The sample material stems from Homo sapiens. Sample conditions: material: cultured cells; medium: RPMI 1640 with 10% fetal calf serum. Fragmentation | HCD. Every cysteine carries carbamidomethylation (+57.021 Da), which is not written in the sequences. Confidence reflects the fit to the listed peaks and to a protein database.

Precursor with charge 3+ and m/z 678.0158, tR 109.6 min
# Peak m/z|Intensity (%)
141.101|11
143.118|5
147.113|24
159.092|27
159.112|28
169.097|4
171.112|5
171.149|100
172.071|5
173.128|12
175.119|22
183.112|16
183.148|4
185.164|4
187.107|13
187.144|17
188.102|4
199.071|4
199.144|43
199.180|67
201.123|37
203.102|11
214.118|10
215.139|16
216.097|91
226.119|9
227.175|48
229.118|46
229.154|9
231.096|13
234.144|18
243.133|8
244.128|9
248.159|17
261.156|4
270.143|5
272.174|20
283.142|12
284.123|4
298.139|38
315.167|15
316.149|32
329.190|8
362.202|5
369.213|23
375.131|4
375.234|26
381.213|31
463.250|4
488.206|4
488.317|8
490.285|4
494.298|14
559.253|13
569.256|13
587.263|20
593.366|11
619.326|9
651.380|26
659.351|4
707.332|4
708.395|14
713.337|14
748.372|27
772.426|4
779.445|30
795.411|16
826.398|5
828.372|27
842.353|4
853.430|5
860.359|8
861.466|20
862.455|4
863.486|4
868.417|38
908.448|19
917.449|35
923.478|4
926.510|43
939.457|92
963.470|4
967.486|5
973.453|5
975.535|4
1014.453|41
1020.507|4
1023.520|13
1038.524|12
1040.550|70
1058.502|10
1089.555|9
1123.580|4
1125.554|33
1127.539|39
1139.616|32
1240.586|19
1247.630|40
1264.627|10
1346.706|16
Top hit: VVEDDKVGTDLLEEEITK
Reliability: very high
Modifications: none
Calculated mass: 2031.0259 Da
Precursor mass error: -0.2 ppm
Explained intensity: 20%
Backbone bonds with an ion: 12 of 17
What each peak is: {"171.149": "a2+", "199.144": "b2+", "1247.630": "y11+", "917.449": "y16++", "748.372": "y6+", "147.113": "y1+", "861.466": "y7+", "908.448": "y16-H2O++", "248.159": "y2+", "1346.706": "y12+", "795.411": "y14++", "1058.502": "b10+", "1089.555": "y9+", "619.326": "y5+", "490.285": "y4+"}